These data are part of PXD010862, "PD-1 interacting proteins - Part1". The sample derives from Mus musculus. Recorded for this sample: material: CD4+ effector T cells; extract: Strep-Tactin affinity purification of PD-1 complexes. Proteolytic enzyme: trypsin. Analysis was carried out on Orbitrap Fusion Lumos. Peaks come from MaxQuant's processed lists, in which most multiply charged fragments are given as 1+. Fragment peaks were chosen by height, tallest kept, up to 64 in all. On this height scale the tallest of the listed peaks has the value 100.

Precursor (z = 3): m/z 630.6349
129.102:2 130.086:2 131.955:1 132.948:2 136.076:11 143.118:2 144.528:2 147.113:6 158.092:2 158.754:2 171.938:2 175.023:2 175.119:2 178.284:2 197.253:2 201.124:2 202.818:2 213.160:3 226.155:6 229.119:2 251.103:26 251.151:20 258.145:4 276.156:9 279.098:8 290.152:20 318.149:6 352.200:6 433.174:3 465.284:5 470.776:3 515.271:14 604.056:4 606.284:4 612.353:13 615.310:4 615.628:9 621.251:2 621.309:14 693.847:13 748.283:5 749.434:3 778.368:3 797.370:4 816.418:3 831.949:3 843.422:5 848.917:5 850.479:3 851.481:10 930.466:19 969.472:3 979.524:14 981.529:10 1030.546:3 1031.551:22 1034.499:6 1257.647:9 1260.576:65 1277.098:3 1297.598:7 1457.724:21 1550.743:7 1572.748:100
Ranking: {"(+57.02)-M(+15.99)LDAEDIVNTARPDEK": 0.90}
Modifications: carbamidomethylation on the N-terminus and oxidation on M1 | Calculated mass: 1888.8837 Da | Precursor error: -0.4 ppm | Matched intensity: 46% | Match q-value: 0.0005 | Protein: Alpha-actinin-4 (Actn4, P57780) | Protein positions: 241-256 | Taxon: Mus musculus | Order taken from the database: T10-D14
Peak annotations: [(147.113, "y1"), (276.156, "y2"), (816.418, "y7"), (930.466, "y8"), (515.271, "y9++"), (1257.647, "y11"), (693.847, "y12++"), (1457.724, "y13"), (1572.748, "y14"), (843.422, "y15++"), (318.149, "b2"), (433.174, "b3"), (748.283, "b6"), (129.102, "y1-H2O"), (130.086, "y1-NH3"), (258.145, "y2-H2O"), (778.368, "y14-NH3++"), (797.370, "b7-CH4SO"), (1550.743, "b14-CH4SO"), (290.152, "a2"), (201.124, "int(LD-CO)"), (213.160, "int(IV)"), (229.119, "int(LD)")]